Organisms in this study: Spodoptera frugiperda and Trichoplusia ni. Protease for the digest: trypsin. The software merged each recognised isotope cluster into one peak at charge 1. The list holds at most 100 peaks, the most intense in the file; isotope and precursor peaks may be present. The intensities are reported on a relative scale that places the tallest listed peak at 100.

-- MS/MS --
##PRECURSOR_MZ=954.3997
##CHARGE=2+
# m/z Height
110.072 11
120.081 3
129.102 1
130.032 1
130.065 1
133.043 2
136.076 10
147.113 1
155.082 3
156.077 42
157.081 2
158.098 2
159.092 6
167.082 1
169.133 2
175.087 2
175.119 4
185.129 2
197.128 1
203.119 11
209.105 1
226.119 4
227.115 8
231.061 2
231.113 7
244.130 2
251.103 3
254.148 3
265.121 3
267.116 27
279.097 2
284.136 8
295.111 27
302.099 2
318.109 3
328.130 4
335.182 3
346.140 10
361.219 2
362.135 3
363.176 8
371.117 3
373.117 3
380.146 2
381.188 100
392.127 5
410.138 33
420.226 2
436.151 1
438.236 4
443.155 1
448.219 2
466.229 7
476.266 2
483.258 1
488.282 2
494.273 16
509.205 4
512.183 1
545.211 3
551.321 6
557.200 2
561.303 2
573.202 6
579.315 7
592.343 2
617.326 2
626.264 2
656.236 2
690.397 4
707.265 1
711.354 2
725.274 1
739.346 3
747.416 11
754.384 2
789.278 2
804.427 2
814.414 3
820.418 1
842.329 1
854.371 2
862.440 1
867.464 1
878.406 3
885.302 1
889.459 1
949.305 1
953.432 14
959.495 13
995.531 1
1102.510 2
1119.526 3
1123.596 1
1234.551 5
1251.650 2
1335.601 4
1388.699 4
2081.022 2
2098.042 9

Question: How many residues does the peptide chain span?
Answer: It contains 17 residues.

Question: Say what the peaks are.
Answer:
y1+	156.077
y2+	227.115
y3+	284.136
y4+	381.188
y5+	494.273
y7+	690.397
y8+	747.416
y9+	862.440
y10+	959.495
y11+	1119.526
y12+	1234.551
y13+	1335.601
b2+	295.111
b3+	410.138
b4+	573.202
b6+	789.278
b7+	949.305
y2-H2O+	209.105
y4-H2O+	363.176
b2-CH4SO+	231.113
b3-CH4SO+	346.140
b3-H2O+	392.127
b4-CH4SO+	509.205
b5-H2O+	656.236
b6-CH4SO+	725.274
a2+	267.116
a4+	545.211
internal-GP	155.082
internal-PV-CO	169.133
internal-PV	197.128
internal-PGA	226.119
internal-DY-CO	251.103
internal-GPV	254.148
internal-YT	265.121
internal-DY	279.097
internal-DYT-H2O	362.135
internal-DC(cam)P	373.117
internal-DYT	380.146
internal-PDGPV	466.229
internal-PDGPVL	579.315
Imm-H	110.072
Imm-F	120.081
Imm-C(cam)	133.043
Imm-Y	136.076
y1+ isotope	157.081

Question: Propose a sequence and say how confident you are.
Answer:
1. M(ox)FDYTDC(cam)PDGPVLPGAH - 99%

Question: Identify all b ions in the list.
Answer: b2, b3, b4, b6 and b7.

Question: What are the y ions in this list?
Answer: y1, y2, y3, y4, y5, y7, y8, y9, y10, y11, y12 and y13.

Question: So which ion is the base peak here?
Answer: m/z 381.188 = y4+; the last 4 residues (PGAH), charge 1+.

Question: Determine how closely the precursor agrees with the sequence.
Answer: Calculation gives m/z 954.4006, hence an error of -0.9 ppm.